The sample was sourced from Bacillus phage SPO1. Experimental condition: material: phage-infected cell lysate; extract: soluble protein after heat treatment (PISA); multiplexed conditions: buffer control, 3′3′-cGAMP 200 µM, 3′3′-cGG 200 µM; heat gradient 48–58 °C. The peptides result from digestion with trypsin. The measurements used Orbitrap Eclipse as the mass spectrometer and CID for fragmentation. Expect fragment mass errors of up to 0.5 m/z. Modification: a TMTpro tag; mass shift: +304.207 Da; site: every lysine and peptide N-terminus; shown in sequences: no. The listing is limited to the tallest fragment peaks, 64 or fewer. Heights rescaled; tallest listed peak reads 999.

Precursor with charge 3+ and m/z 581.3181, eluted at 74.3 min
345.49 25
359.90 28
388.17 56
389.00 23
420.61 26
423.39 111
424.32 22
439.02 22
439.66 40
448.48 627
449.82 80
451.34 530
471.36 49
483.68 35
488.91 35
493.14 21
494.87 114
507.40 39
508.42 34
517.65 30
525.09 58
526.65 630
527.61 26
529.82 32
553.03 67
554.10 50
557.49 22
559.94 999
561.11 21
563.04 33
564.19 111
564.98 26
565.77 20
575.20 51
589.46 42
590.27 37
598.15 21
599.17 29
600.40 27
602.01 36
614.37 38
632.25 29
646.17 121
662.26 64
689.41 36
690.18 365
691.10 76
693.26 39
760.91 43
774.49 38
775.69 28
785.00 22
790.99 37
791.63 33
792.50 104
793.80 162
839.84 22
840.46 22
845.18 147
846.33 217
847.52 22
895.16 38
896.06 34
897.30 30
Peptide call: TFHPDM[Oxidation]EIK [almost certain]
Modifications: oxidation on M6 | Elemental formula: C66[13C]14H126N14[15N]4O22S | Intensity explained: 32% | Cleavages seen: 4 of 8 | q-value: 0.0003 | Precursor neutral mass: 1740.932 Da | Order not fixed by the main ion series: T1-H3, P4-M6
Interpreted peaks: 451.34: y1, 526.65: y6 2+, 564.19: y2, 646.17: b8 2+, 662.26: a3, 690.18: b3, 691.10: b3 M+1, 693.26: y3